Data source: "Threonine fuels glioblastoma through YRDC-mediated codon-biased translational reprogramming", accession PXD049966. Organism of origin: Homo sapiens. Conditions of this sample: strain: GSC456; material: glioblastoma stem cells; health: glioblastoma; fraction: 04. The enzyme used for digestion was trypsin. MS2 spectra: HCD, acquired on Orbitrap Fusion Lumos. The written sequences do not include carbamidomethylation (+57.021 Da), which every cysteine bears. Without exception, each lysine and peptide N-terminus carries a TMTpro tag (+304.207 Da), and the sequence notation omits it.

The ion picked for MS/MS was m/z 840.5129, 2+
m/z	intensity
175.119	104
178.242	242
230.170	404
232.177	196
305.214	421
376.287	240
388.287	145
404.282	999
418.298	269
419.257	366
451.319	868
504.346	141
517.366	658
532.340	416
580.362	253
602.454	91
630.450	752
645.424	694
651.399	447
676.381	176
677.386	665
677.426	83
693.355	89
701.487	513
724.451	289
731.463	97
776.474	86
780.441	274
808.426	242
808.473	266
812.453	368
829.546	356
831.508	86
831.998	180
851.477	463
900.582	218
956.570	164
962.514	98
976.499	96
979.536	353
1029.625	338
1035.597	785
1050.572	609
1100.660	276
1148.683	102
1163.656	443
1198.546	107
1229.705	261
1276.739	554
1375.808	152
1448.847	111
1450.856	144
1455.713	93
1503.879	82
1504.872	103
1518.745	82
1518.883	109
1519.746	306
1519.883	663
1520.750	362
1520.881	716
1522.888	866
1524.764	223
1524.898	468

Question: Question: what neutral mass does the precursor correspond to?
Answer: The m/z less the proton mass (1.00728), all multiplied by 2, is 1679.011 Da.

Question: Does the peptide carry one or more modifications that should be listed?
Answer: No modification to report.

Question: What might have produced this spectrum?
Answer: VLLAQAEAEK
Estimated probability: 0.99

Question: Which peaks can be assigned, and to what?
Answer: y1 451.319, y2 580.362, y3 651.399, y4 780.441, y5 851.477, y6 979.536, y7 1050.572, y8 1163.656, y9 1276.739, b1 404.282, b2 517.366, b3 630.450, b4 701.487, b5 829.546, b6 900.582, b7 1029.625, b8 1100.660, b9 1229.705, y6-NH3 962.514, a1 376.287, a3 602.454, precursor-H2O++ 831.508, precursor-NH3++ 831.998, tag ion 305.214

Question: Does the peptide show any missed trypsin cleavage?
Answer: Missed sites: 0.

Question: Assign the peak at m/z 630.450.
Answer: m/z 630.450 represents b3, namely the first 3 residues (VLL), charge 1+.

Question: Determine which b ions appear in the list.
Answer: b1, b2, b3, b4, b5, b6, b7, b8 and b9.

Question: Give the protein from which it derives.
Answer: Flotillin-2 (FLOT2, Q14254), residues 309 to 318.